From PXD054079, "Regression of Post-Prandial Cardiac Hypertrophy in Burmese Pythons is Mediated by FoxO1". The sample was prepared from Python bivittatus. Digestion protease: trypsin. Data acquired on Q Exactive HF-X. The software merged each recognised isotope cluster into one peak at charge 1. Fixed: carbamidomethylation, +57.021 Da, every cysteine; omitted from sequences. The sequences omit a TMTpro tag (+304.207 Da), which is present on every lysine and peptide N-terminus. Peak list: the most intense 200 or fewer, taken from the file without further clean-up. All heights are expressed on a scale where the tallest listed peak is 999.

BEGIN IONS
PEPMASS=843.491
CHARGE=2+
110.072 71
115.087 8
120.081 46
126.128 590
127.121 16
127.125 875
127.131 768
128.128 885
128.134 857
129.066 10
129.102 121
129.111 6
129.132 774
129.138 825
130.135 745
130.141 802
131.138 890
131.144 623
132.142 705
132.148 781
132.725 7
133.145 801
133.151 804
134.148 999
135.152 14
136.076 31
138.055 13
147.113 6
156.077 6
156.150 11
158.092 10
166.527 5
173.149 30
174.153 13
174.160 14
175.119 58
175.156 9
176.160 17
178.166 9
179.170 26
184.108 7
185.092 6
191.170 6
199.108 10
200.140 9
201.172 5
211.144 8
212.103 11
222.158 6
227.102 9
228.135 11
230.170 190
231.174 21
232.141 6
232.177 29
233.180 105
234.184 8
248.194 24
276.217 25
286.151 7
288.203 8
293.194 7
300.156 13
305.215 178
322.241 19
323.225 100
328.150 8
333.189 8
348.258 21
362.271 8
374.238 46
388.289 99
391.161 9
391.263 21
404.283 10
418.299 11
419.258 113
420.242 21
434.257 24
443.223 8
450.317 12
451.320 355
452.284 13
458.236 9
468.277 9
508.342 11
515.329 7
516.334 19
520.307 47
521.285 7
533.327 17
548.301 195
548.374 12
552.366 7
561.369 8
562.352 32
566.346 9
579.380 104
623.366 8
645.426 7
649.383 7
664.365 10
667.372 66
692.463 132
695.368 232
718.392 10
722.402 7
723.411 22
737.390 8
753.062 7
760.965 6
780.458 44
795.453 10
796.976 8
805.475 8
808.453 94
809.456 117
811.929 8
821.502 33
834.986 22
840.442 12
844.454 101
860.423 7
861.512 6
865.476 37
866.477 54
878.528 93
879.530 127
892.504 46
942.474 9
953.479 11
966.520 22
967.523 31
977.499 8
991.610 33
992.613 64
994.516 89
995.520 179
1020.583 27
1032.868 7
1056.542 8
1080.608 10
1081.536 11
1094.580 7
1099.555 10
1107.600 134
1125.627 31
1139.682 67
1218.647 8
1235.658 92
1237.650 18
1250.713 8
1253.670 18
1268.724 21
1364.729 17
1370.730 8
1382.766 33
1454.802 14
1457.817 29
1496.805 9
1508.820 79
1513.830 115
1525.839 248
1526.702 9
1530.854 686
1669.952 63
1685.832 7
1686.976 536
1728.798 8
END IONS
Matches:
#1 NEFLGELQK (prob. 99%)
Mods: only the fixed ones; Chemical formula: C64[13C]14H126N14[15N]4O22; Theoretical neutral mass: 1684.9645 Da; Bonds covered: 8 of 8; Measured neutral mass: 1684.967 Da; Order not shown by the fragments: none
Assigned peaks:
reporter ion: 134.148
reporter ion: 131.138
reporter ion: 128.128
reporter ion: 127.125
reporter ion: 128.134
reporter ion: 129.138
reporter ion: 133.151
reporter ion: 130.141
reporter ion: 133.145
reporter ion: 132.148
reporter ion: 129.132
reporter ion: 127.131
reporter ion: 130.135
reporter ion: 132.142
reporter ion: 131.144
reporter ion: 126.128
y1: 451.320
b3: 695.368
b2: 548.301
whole tag: 305.215
b7: 1107.600
y3: 692.463
b1: 419.258
y2: 579.380
b4: 808.453
y5: 878.528
b8: 1235.658
b6: 994.516
a3: 667.372
a2: 520.307
immonium F: 120.081
a4: 780.458
b5: 865.476
y4: 821.502
y6: 991.610
y2-NH3: 562.352
a6: 966.520
a1: 391.263
reporter ion: 127.121
reporter ion: 135.152
internal-LGE: 300.156
y2-H2O: 561.369
b6-NH3: 977.499